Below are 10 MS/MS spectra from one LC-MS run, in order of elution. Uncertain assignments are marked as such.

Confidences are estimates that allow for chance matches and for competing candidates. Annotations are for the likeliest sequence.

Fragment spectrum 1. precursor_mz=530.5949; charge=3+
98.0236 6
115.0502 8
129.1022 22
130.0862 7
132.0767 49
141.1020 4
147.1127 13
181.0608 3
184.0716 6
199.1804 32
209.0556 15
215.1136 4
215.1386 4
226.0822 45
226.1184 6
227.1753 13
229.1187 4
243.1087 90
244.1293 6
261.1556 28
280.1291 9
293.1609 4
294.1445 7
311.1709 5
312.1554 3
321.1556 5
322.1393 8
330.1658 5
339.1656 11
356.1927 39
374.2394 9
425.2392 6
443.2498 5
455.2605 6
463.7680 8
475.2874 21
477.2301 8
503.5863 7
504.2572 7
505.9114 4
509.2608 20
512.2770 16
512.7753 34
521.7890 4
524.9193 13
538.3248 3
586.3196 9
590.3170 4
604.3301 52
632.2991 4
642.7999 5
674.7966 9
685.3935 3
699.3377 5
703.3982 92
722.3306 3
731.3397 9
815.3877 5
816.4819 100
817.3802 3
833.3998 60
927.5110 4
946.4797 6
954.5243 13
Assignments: no assignments
Potential peptides: none found

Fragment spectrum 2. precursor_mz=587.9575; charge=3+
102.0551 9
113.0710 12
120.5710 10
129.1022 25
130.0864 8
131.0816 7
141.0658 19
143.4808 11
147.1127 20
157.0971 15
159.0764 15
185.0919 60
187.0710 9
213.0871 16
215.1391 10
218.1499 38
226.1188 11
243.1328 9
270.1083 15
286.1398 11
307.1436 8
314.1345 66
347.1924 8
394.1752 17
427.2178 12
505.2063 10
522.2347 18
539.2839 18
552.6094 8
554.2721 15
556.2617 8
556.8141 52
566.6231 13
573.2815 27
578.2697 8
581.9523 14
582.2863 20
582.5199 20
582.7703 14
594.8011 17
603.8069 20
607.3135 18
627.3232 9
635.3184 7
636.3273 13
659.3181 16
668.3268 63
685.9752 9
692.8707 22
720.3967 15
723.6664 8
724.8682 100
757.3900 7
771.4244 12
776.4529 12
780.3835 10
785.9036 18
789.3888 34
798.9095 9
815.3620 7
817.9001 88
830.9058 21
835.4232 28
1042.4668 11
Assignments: 724.8682 (y12++) | 817.9001 (y14++) | 314.1345 (b3) | 668.3268 (y11++) | 185.0919 (b2) | 218.1499 (y2) | 789.3888 (y13++) | 835.4232 (y7) | 129.1022 (y1-H2O) | 692.8707 (y12-CH4SO++) | 603.8069 (y10++) | 582.2863 (parent-NH3+++) | 147.1127 (y1) | 785.9036 (y14-CH4SO++) | 607.3135 (y5) | 539.2839 (y9++) | 594.8011 (y10-H2O++) | 659.3181 (y11-H2O++) | 157.0971 (a2) | 720.3967 (y6) | 159.0764 (internal GE-CO) | 581.9523 (parent-H2O+++) | 566.6231 (parent-CH4SO+++) | 636.3273 (y11-CH4SO++) | 427.2178 (b4) | 771.4244 (y7-CH4SO) | 286.1398 (a3) | 1042.4668 (b9) | 780.3835 (y13-H2O++) | 215.1391 (internal EL-CO) | 243.1328 (internal EL) | 187.0710 (internal GE) | 102.0551 (Imm-E) | 556.2617 (b5) | 347.1924 (y3) | 130.0864 (y1-NH3) | 757.3900 (y13-CH4SO++)
Potential peptides:
  [+26.0157]-TGELEENKDIM[+15.9949]LEAK	leaning

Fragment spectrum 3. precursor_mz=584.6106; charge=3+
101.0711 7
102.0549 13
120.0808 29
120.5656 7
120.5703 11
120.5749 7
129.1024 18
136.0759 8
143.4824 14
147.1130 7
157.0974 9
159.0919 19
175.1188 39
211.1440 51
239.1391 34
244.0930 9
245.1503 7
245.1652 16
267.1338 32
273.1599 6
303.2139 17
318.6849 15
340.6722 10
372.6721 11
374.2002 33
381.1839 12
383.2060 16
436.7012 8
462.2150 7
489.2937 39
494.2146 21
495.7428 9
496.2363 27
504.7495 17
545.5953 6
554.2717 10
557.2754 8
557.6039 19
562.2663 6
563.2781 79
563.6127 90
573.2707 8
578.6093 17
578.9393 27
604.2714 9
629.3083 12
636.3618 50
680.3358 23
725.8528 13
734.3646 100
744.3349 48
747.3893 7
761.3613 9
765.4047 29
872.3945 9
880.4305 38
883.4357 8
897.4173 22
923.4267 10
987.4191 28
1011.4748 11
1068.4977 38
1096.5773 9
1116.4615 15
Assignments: 563.6127 (parent-CH4SO+++ isotope) | 563.2781 (parent-CH4SO+++) | 636.3618 (y4) | 744.3349 (b6) | 175.1188 (y1) | 489.2937 (y3) | 880.4305 (y6) | 374.2002 (y5-H2O++) | 120.0808 (Imm-F) | 765.4047 (y5) | 987.4191 (b8) | 496.2363 (y7-NH3++) | 578.9393 (parent-NH3+++) | 680.3358 (b6-CH4SO) | 494.2146 (b8++) | 159.0919 (Imm-W) | 578.6093 (parent-H2O+++) | 303.2139 (y2) | 504.7495 (y7++) | 383.2060 (y5++) | 1116.4615 (b9) | 318.6849 (y4++) | 102.0549 (Imm-E) | 629.3083 (b5) | 372.6721 (b6++) | 923.4267 (b8-CH4SO) | 495.7428 (y7-H2O++) | 872.3945 (b7) | 244.0930 (internal DQ) | 436.7012 (b7++) | 101.0711 (Imm-Q) | 747.3893 (y5-H2O) | 245.1503 (y3++) | 562.2663 (y8++)
Potential peptides:
  [+26.0157]-M[+15.9949]GRIEDQDEFWKR	doubtful

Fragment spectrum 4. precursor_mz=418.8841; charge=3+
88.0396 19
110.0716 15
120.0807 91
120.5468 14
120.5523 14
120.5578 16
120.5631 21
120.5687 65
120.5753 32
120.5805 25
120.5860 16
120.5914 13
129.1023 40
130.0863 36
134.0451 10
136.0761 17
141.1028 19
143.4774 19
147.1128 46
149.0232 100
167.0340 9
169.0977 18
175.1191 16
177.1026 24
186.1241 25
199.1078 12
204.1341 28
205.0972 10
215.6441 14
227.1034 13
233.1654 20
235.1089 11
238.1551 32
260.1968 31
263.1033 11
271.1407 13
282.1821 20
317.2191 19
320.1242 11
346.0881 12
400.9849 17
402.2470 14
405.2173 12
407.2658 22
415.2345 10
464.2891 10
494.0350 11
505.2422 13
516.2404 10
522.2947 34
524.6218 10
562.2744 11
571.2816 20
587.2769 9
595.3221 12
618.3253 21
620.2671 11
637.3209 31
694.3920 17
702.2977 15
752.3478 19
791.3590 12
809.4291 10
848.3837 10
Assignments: 120.0807 (Imm-F) | 147.1128 (y1) | 129.1023 (y1-H2O) | 130.0863 (y1-NH3) | 522.2947 (y4) | 637.3209 (y5) | 260.1968 (y2) | 204.1341 (y3++) | 407.2658 (y3) | 618.3253 (b5) | 571.2816 (y9++) | 282.1821 (b2-NH3) | 752.3478 (y6) | 88.0396 (Imm-D) | 141.1028 (b2-H2O++) | 505.2422 (internal K[+57.0215]GFD) | 346.0881 (internal DDD) | 562.2744 (y9-H2O++) | 320.1242 (internal GFD) | 848.3837 (b7)
Potential peptides:
  IK[+57.0215]GFDDDFIK	tentative
  [+57.0215]-IKGFDDDFIK	doubtful
Localization is not certain.

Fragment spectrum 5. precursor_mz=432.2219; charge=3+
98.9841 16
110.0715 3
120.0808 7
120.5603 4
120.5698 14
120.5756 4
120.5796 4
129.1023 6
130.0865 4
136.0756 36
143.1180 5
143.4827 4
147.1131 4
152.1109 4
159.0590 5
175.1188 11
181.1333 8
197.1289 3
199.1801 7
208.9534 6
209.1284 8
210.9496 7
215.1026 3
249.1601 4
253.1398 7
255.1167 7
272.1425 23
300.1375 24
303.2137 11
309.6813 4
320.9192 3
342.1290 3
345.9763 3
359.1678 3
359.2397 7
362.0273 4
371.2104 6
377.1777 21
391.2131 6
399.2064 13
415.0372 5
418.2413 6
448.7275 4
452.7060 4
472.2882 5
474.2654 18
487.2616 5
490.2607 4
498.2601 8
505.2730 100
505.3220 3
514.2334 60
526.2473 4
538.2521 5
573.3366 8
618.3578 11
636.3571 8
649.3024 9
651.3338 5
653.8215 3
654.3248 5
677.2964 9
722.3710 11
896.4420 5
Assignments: 505.2730 (y4) | 514.2334 (b4) | 136.0756 (Imm-Y) | 300.1375 (b2) | 272.1425 (a2) | 399.2064 (b3) | 618.3578 (y5) | 303.2137 (y2) | 649.3024 (a5) | 677.2964 (b5) | 498.2601 (y8++) | 253.1398 (y4++) | 391.2131 (y6++) | 371.2104 (a3) | 418.2413 (y3) | 129.1023 (y1-H2O) | 896.4420 (y7) | 159.0590 (a1) | 487.2616 (y4-H2O) | 448.7275 (y7++) | 147.1131 (y1) | 152.1109 (y2++) | 309.6813 (y5++) | 130.0865 (y1-NH3) | 359.1678 (internal SDR) | 215.1026 (internal VD)
Potential peptides:
  [+26.0157]-C[+57.0215]LVDYISDRK	fairly confident
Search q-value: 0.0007

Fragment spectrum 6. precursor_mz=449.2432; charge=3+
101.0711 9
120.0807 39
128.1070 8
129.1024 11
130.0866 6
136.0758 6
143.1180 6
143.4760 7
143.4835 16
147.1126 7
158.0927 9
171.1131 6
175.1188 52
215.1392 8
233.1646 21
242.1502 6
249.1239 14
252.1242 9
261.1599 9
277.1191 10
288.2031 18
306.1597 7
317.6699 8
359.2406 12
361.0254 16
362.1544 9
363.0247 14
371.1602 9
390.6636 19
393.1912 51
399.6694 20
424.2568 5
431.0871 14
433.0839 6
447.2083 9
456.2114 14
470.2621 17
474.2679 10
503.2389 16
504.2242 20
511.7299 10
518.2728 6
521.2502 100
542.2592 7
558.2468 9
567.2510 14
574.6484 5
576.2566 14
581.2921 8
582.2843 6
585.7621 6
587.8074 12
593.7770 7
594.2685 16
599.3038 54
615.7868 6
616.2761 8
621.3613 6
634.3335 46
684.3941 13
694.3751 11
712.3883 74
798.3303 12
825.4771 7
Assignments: 521.2502 (y4) | 712.3883 (b6) | 599.3038 (b5) | 175.1188 (y1) | 393.1912 (y3) | 634.3335 (y5) | 504.2242 (y4-NH3) | 470.2621 (b4) | 503.2389 (y4-H2O) | 684.3941 (a6) | 694.3751 (b6-H2O) | 101.0711 (Imm-Q) | 252.1242 (y4-H2O++) | 158.0927 (y1-NH3) | 317.6699 (y5++) | 581.2921 (b5-H2O) | 825.4771 (b7) | 306.1597 (y2) | 242.1502 (internal LQ)
Potential peptides:
  [+26.0157]-KLSDELLQSMR	tentative

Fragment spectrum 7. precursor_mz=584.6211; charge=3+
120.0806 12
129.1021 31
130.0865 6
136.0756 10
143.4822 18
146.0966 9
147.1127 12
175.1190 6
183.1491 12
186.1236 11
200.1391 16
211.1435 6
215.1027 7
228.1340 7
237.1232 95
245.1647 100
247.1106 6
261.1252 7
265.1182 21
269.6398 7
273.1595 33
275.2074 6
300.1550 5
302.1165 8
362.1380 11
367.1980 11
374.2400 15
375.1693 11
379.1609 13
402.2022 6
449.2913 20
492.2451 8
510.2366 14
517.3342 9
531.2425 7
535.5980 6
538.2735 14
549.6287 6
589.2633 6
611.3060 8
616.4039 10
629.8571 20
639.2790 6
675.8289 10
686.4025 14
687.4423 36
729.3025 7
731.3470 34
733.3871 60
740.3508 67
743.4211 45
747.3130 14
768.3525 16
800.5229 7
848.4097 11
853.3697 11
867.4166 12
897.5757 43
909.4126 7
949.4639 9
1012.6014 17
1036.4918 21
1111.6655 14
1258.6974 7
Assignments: 245.1647 (a2) | 740.3508 (y14++) | 733.3871 (y7) | 731.3470 (y14-H2O++) | 273.1595 (b2) | 129.1021 (y1-H2O) | 1036.4918 (y10) | 374.2400 (y4) | 510.2366 (b9++) | 147.1127 (y1) | 120.0806 (Imm-F) | 367.1980 (y7++) | 848.4097 (y8) | 675.8289 (y13++) | 949.4639 (y9) | 146.0966 (a1) | 611.3060 (y12++) | 228.1340 (internal GGI) | 531.2425 (b4) | 402.2022 (b3) | 130.0865 (y1-NH3)
Potential peptides:
  [+26.0157]-FVEEGKSTDPFDGGIK	leaning

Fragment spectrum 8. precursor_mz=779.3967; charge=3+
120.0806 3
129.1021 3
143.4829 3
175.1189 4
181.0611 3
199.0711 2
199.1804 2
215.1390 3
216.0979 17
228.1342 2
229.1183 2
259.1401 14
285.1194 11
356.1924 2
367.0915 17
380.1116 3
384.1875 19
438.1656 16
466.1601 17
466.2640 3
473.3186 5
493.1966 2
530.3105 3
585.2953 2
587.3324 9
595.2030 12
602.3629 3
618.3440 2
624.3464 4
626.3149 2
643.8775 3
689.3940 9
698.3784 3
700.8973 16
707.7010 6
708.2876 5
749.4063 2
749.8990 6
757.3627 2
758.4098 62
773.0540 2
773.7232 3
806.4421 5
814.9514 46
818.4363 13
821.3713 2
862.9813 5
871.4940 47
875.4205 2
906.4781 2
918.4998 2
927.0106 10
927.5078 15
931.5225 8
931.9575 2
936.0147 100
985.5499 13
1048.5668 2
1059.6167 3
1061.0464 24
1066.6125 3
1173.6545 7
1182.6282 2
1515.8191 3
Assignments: 936.0147 (y16++) | 758.4098 (y13++) | 871.4940 (y15++) | 814.9514 (y14++) | 1061.0464 (y18++) | 216.0979 (b2) | 466.1601 (b4) | 367.0915 (b3) | 700.8973 (y12++) | 438.1656 (a4) | 927.5078 (y16-NH3++) | 818.4363 (y7) | 985.5499 (y17++) | 595.2030 (b5) | 927.0106 (y16-H2O++) | 587.3324 (y10++) | 689.3940 (y6) | 931.5225 (y8) | 1173.6545 (y10) | 749.8990 (y13-NH3++) | 707.7010 (y18+++) | 708.2876 (b6) | 473.3186 (y4) | 862.9813 (y15-NH3++) | 806.4421 (y14-NH3++) | 530.3105 (y9++) | 380.1116 (internal C[+47.9847]VE) | 1059.6167 (y9) | 643.8775 (y11++) | 466.2640 (y8++) | 773.7232 (parent-NH3+++) | 602.3629 (y5) | 1515.8191 (y13) | 129.1021 (y1-H2O) | 821.3713 (b7) | 199.0711 (b2-NH3) | 749.4063 (y13-H2O++) | 493.1966 (internal C[+47.9847]VEL) | 228.1342 (internal NI) | 229.1183 (internal VE)
Potential peptides:
  SQC[+47.9847]VELIDNINKIESEGLRK	fairly confident
Chemical formula: C96H166N28O37S
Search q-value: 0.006

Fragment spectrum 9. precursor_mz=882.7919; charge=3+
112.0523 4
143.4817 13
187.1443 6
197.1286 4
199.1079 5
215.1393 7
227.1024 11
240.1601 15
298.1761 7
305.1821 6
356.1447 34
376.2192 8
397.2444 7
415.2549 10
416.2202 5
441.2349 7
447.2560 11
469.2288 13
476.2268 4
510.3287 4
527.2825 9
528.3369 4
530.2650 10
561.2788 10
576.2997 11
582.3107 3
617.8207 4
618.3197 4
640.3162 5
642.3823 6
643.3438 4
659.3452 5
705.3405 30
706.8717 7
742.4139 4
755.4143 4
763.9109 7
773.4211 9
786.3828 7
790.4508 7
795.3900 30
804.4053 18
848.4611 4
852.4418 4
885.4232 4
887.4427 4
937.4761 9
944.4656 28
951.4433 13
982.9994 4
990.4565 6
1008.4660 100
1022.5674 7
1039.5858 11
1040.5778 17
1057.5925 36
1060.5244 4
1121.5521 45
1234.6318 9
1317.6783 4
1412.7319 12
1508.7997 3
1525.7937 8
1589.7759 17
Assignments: 1008.4660 (y10) | 1121.5521 (y11) | 356.1447 (internal PEE) | 705.3405 (y7) | 795.3900 (y15++) | 944.4656 (y10-CH4SO) | 804.4053 (y8) | 1589.7759 (y15) | 951.4433 (y9) | 469.2288 (internal PEEI) | 576.2997 (y6) | 227.1024 (internal PE) | 447.2560 (y5) | 561.2788 (y11++) | 415.2549 (internal ITTV) | 1234.6318 (y12) | 376.2192 (y4) | 215.1393 (internal IT) | 786.3828 (y15-H2O++) | 305.1821 (y3) | 990.4565 (y10-H2O) | 187.1443 (internal IT-CO) | 199.1079 (internal PE-CO) | 887.4427 (y9-CH4SO) | 476.2268 (y9++) | 197.1286 (internal IT-H2O) | 618.3197 (y12++ isotope) | 617.8207 (y12++) | 582.3107 (internal PEEIL) | 1508.7997 (b13-NH3)
Potential peptides:
  RITTVLNMKPEEILGM[+15.9949]VEEAAGTK	fairly confident
Chemical formula: C113H196N30O38S2
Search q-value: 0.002

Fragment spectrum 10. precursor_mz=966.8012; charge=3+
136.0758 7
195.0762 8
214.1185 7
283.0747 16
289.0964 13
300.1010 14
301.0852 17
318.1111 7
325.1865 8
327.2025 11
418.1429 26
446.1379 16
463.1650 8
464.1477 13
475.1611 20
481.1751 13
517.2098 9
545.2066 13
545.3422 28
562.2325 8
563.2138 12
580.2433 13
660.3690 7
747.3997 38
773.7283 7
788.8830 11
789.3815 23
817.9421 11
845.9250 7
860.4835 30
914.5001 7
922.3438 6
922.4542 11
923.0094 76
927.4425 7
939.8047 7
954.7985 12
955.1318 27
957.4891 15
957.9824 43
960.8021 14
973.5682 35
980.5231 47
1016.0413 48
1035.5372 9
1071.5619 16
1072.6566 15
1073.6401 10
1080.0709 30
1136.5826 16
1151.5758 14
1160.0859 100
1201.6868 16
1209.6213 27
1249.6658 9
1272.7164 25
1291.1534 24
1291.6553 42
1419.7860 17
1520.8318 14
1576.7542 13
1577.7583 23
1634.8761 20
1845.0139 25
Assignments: 1160.0859 (y20++) | 923.0094 (y16++) | 1016.0413 (y18++) | 980.5231 (y17++) | 1291.6553 (y22++ isotope) | 747.3997 (y6) | 973.5682 (y8) | 1080.0709 (y19++) | 860.4835 (y7) | 545.3422 (y4) | 1209.6213 (y21++) | 1845.0139 (y16) | 1272.7164 (y11) | 1291.1534 (y22++) | 1634.8761 (y14) | 475.1611 (internal C[+57.0215]QAD) | 301.0852 (b2-NH3) | 1419.7860 (y12) | 1201.6868 (y10) | 1071.5619 (y19-NH3++) | 960.8021 (parent-H2O+++) | 300.1010 (b2-H2O) | 1151.5758 (y20-NH3++) | 1520.8318 (y13) | 481.1751 (b3) | 464.1477 (b3-NH3) | 580.2433 (b4) | 289.0964 (internal C[+57.0215]Q) | 563.2138 (b4-NH3) | 817.9421 (y14++) | 463.1650 (b3-H2O) | 325.1865 (internal PIN) | 562.2325 (b4-H2O) | 914.5001 (y16-NH3++) | 318.1111 (b2) | 136.0758 (Imm-Y) | 660.3690 (y5) | 922.3438 (b7-NH3)
Potential peptides:
  [+42.0106]-QM[+15.9949]YVC[+57.0215]QADPINTFAEVLISDLREK	doubtful

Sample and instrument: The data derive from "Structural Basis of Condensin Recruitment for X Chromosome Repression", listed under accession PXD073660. The material is from Caenorhabditis elegans. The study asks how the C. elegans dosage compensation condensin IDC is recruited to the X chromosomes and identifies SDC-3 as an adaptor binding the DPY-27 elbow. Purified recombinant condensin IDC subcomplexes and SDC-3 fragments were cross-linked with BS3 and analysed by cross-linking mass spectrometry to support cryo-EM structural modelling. Conditions of this sample: treatment: BS3 cross-linking; dose: 0.5 mM BS3; extract: in-gel trypsin digest of cross-linked bands. For digestion, trypsin was used. For these measurements the instrument was Orbitrap Ascend.